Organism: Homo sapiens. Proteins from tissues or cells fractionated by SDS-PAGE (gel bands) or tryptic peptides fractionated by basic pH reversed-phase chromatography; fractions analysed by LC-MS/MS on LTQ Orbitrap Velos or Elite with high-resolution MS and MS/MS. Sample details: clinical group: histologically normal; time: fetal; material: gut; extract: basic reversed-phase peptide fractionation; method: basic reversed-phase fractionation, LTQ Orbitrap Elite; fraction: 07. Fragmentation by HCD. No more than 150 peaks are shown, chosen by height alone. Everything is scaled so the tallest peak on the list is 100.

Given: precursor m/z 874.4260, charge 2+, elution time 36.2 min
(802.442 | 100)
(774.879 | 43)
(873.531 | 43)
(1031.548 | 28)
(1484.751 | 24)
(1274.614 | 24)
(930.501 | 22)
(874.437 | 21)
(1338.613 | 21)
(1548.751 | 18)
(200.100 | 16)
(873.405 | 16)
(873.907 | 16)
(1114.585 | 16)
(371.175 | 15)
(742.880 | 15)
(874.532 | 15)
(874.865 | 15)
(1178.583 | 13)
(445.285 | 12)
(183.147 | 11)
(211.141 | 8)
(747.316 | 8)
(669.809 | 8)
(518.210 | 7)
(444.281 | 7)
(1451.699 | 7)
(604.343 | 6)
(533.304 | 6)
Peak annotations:
* 200.10 = b(2)
* 371.18 = internal PLC(+57.02)
* 518.21 = internal PLC(+57.02)M(+15.99)
* 533.30 = y(5)
* 604.34 = y(6)
* 669.81 = y(12)++
* 742.88 = y(14)-CH4SO++
* 747.32 = internal PLC(+57.02)M(+15.99)TQ
* 774.88 = y(14)++
* 802.44 = y(8)
* 930.50 = y(9)
* 1031.55 = y(10)
* 1114.59 = y(11)-CH4SO
* 1178.58 = y(11)
* 1274.61 = y(12)-CH4SO
* 1338.61 = y(12)
* 1451.70 = y(13)
* 1484.75 = y(14)-CH4SO
* 1548.75 = y(14)
Best hit: AQPLC(+57.02)M(+15.99)TQPTASGTLR (prob. 99%)
Mods: carbamidomethylation on C5 and oxidation on M6
Molecular formula: C71H122N22O25S2
Calculated monoisotopic mass: 1746.8393 Da
Mass error: -1.1 ppm
Share of listed intensity explained: 71%
Taxon: Homo sapiens
Observed mass: 1746.837 Da
Stretches of unproven order: A1-Q2, P9-T10, S12-R16